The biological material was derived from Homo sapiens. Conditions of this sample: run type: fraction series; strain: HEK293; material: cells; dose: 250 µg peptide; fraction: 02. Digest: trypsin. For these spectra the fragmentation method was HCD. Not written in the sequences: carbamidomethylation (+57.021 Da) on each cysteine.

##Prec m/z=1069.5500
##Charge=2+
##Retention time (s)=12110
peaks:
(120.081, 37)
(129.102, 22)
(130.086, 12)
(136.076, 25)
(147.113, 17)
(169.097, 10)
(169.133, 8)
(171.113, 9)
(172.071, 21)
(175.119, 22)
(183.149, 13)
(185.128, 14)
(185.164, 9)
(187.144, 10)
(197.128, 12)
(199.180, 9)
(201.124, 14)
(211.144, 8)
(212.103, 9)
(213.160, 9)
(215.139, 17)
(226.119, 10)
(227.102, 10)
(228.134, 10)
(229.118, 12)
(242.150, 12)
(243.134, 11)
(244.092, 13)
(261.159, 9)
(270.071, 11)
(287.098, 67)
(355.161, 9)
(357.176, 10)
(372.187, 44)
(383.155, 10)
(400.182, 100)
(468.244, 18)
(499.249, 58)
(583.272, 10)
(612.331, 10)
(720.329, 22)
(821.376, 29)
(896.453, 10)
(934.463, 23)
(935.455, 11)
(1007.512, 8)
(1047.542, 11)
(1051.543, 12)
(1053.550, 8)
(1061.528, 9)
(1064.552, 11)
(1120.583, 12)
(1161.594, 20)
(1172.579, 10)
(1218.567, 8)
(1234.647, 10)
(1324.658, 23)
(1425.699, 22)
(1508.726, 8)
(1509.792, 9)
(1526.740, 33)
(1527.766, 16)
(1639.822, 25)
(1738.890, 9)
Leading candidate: (+43.01)-QDIVLTTYNILTHDYGTK
Confidence in the match: 90%
Elemental formula: C95H148N24O32; Calculated mass: 2137.0691 Da; Cleavages seen: 15 of 17; Source protein: Helicase-like transcription factor (HLTF, Q14527); Taxon: Homo sapiens
Assigned peaks: 129.102 [y1-H2O], 130.086 [y1-NH3], 136.076 [imm Y], 147.113 [y1], 172.071 [b1], 185.164 [internal IV-CO], 187.144 [internal LT-CO], 197.128 [internal LT-H2O], 201.124 [internal DI-CO], 213.160 [internal IV], 215.139 [internal LT], 228.134 [internal NI], 229.118 [internal DI], 270.071 [b2-NH3], 287.098 [b2], 372.187 [a3], 383.155 [b3-NH3], 400.182 [b3], 468.244 [y4], 499.249 [b4], 583.272 [y5], 612.331 [b5], 720.329 [y6], 821.376 [y7], 934.463 [y8], 1047.542 [y9], 1161.594 [y10], 1324.658 [y11], 1425.699 [y12], 1508.726 [y13-H2O], 1526.740 [y13], 1639.822 [y14], 1738.890 [y15]